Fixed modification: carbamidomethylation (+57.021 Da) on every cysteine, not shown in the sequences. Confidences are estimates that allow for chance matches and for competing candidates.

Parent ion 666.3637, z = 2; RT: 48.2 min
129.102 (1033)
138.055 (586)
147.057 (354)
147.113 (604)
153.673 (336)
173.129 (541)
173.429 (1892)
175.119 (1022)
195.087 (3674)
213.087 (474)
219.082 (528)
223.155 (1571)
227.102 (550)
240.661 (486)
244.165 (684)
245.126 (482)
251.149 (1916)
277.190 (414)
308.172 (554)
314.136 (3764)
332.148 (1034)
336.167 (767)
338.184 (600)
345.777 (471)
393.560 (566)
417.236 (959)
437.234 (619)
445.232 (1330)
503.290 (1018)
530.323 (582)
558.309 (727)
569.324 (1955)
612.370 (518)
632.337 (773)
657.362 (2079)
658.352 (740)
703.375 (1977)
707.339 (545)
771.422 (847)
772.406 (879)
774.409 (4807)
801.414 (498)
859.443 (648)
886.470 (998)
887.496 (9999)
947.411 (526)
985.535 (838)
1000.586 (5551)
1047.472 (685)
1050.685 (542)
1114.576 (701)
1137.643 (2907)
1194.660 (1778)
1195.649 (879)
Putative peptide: HGHILAAEQLSR - secure, 99%
Modifications: none | Molecular formula: C57H94N20O17 | Calculated mass: 1330.7106 Da | Precursor mass error: +1.7 ppm | Intensity explained: 70% | Bonds covered: 9 of 11 | Protein match: Sterol-4-alpha-carboxylate 3-dehydrogenase, decarboxylating (NSDHL, Q15738) | Residues: 245-256 | Species: Homo sapiens | Observed mass: 1330.713 Da | Residues whose order the peaks leave open: Q9-S11
Assignments: 887.496 -> y8, 1000.586 -> y9, 774.409 -> y7, 314.136 -> b3-H2O, 195.087 -> b2, 1137.643 -> y10, 657.362 -> p-H2O^2, 703.375 -> y6, 569.324 -> y10^2, 251.149 -> int. HI, 1194.660 -> y11, 223.155 -> int. HI-CO, 445.232 -> b4, 332.148 -> b3, 175.119 -> y1, 503.290 -> y4, 417.236 -> a4, 632.337 -> y5, 558.309 -> b5, 530.323 -> a5, 308.172 -> int. GHI, 245.126 -> y2-NH3

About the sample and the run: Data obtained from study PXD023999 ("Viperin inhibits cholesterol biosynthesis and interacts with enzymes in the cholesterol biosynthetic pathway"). The sample is from Homo sapiens. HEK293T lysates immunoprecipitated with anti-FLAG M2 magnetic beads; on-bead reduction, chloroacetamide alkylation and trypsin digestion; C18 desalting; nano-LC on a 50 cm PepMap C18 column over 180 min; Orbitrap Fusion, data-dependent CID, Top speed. Recorded for this sample: strain: HEK293T; material: cells; genotype: 3x-FLAG-viperin overexpression; treatment: anti-FLAG pull-down; extract: anti-FLAG immunoprecipitation. Proteolysis: trypsin. Peptides were fragmented with HCD and the spectra were recorded on Orbitrap Fusion.